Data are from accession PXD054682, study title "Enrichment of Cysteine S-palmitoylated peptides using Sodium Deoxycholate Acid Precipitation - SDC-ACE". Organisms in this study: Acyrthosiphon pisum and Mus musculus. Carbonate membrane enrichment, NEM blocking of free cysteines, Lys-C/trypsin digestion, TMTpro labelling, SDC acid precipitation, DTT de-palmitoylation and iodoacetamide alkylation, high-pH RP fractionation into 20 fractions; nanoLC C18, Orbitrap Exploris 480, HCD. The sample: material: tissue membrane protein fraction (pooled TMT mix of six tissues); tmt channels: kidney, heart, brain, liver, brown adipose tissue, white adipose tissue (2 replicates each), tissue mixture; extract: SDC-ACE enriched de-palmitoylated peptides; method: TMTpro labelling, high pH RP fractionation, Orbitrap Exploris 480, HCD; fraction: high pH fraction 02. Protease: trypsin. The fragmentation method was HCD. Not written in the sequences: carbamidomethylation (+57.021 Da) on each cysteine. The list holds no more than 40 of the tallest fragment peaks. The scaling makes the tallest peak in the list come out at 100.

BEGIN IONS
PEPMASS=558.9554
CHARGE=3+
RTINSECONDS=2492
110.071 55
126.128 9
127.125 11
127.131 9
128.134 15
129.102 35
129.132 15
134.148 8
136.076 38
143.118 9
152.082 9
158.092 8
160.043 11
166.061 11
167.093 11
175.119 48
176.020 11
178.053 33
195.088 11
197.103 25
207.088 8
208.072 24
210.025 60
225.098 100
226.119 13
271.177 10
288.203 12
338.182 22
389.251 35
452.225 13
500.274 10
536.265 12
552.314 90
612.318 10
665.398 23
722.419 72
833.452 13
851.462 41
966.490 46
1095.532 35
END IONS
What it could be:
1. SHLNKEDEGLYTIR, 0.99
Chemical formula: C72H115N21O25
Mass error: +4.2 ppm
Share of listed intensity explained: 68%
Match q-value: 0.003
Protein match: Myomesin-1 (Myom1, Q62234)
Species: Mus musculus
Precursor neutral mass: 1673.844 Da
Stretches of unproven order: S1-H2
Fragment annotation:
175.12 y1
288.20 y2
389.25 y3
552.31 y4
665.40 y5
722.42 y6
851.46 y7
966.49 y8
1095.53 y9
612.32 y10(2+)
225.10 b2
338.18 b3
452.23 b4
158.09 y1-NH3
271.18 y2-NH3
833.45 y7-H2O
207.09 b2-H2O
197.10 a2
110.07 imm H
136.08 imm Y